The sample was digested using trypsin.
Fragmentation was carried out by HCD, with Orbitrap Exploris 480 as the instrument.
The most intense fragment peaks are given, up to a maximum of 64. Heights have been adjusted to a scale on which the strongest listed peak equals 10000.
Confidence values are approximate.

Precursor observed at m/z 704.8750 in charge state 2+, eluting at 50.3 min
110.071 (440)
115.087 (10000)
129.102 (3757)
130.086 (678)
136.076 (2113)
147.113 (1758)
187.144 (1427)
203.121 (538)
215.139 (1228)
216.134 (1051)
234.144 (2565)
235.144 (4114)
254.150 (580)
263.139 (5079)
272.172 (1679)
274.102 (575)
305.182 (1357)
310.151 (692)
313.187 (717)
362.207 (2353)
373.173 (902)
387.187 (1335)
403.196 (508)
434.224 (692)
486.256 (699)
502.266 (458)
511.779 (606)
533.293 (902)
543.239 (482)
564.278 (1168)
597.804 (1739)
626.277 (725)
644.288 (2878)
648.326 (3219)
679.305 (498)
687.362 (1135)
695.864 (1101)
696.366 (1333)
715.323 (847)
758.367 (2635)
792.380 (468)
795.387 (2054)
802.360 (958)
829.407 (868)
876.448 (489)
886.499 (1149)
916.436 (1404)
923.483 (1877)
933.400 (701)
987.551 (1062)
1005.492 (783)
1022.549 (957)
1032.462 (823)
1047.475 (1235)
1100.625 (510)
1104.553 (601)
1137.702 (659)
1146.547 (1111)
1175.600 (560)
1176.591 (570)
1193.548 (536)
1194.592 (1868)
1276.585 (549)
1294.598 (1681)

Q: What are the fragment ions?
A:
129.102 y1-H2O
130.086 y1-NH3
147.113 y1
187.144 a2
215.139 b2
216.134 y2-H2O
234.144 y2
254.150 b3-H2O
274.102 int(TGD)
305.182 y3
373.173 int(TGDV)
387.187 b4
486.256 b5
511.779 y9++
533.293 y5
597.804 y11++
695.864 p-H2O++
696.366 p-H2O++ M+1
795.387 y7
876.448 b8
923.483 y8
1005.492 b9
1022.549 y9
1104.553 b10
1175.600 b11
1176.591 y11-H2O
1194.592 y11

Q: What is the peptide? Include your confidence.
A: LTGDVKFDEVASK
Posterior probability: 90%
Probable co-eluting peptide: ATHITPVATLTER, charge 2, m/z 705.39; its peaks: b3 310.151, y8 886.499, y9 987.551, y10 1100.625